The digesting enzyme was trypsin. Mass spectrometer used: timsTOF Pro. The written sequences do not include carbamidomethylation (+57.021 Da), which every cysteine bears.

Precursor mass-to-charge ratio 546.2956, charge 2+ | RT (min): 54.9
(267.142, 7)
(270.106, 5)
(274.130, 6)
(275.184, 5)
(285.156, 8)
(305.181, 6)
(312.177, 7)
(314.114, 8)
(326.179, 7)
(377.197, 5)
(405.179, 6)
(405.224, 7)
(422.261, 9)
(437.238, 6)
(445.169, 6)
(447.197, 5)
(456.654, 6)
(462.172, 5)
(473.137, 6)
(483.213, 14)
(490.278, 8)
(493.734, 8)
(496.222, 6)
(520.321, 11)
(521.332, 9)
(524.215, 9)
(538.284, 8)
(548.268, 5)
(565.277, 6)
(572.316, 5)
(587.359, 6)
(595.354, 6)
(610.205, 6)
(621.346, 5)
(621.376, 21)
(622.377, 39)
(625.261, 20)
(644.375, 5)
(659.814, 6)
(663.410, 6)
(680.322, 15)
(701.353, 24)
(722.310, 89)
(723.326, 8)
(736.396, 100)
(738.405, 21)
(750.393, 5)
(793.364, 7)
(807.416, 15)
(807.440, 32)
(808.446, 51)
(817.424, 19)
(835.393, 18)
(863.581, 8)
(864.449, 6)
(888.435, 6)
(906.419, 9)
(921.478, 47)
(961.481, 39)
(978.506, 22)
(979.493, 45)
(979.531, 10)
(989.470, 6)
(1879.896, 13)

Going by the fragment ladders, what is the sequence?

Precursor neutral mass is 1090.577 Da (m/z 546.2956, charge state 2+).

Reading the y ions from the C-terminus, with water plus a proton (19.018) as the start:
y? 520.321: +501.303 = an unassigned stretch
y? 621.376: +101.055 = T
y? 736.396: +115.020 = D
y? 807.440: +71.044 = A
y? 921.478: +114.038 = N
y? 978.506: +57.028 = G
MH+ - last y ion: 113.08 = L/I

These steps get as far as LGNADT<gap 501.303>, leaving the gaps open. L = Leu or Ile.

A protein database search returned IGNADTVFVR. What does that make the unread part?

Gap 501.303 -> VFVR (501.306)
The whole peptide comes to 1090.577 Da, against 1090.577 measured.

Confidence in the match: 0.99
Ions assigned:
* 267.142 = b3-H2O
* 285.156 = b3
* 520.321 = y4
* 621.376 = y5
* 736.396 = y6
* 807.440 = y7
* 921.478 = y8
* 961.481 = y9-NH3
* 978.506 = y9